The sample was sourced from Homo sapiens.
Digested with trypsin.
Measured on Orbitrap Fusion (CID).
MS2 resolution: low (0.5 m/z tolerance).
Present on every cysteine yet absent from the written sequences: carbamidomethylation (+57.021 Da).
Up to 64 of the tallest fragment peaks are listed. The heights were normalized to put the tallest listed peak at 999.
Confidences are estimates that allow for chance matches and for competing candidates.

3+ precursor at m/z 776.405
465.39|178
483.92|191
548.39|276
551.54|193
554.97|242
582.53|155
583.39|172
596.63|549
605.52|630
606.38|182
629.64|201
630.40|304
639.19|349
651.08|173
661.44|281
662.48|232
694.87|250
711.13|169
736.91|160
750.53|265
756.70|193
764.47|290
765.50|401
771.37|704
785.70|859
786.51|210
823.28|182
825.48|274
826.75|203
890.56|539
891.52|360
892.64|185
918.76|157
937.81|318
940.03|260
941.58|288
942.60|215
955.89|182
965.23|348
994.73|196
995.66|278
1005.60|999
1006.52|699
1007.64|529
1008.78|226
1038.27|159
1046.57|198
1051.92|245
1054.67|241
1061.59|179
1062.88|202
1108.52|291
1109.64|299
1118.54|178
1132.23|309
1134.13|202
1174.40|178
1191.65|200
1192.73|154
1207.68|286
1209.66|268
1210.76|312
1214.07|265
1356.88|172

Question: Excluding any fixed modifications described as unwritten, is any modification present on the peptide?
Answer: No, nothing to report.

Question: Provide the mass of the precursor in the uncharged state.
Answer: 2326.193 Da; that is (m/z − 1.00728) times 3.

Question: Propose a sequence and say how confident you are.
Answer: SHILSLQKTGQELQSACDALK
Confidence: 99%

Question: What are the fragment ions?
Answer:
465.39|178 ?
483.92|191 ?
548.39|276 ?
551.54|193 ?
554.97|242 ?
582.53|155 ?
583.39|172 ?
596.63|549 ?
605.52|630 ?
606.38|182 ?
629.64|201 ?
630.40|304 ?
639.19|349 ?
651.08|173 ?
661.44|281 ?
662.48|232 ?
694.87|250 ?
711.13|169 y13++
736.91|160 ?
750.53|265 ?
756.70|193 ?
764.47|290 y7+
765.50|401 ?
771.37|704 ?
785.70|859 ?
786.51|210 ?
823.28|182 ?
825.48|274 ?
826.75|203 ?
890.56|539 b8-NH3+
891.52|360 b8-NH3+ isotope
892.64|185 ?
918.76|157 ?
937.81|318 ?
940.03|260 ?
941.58|288 b17++
942.60|215 ?
955.89|182 ?
965.23|348 ?
994.73|196 ?
995.66|278 y18++
1005.60|999 y9+
1006.52|699 y9+ isotope
1007.64|529 ?
1008.78|226 ?
1038.27|159 ?
1046.57|198 ?
1051.92|245 y19++
1054.67|241 ?
1061.59|179 ?
1062.88|202 ?
1108.52|291 ?
1109.64|299 ?
1118.54|178 ?
1132.23|309 ?
1134.13|202 ?
1174.40|178 ?
1191.65|200 ?
1192.73|154 ?
1207.68|286 ?
1209.66|268 ?
1210.76|312 ?
1214.07|265 ?
1356.88|172 ?

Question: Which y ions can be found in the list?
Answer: y7, y9, y13, y18 and y19.

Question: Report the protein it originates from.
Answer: Golgin subfamily B member 1 (GOLGB1, Q14789), residues 379 to 399.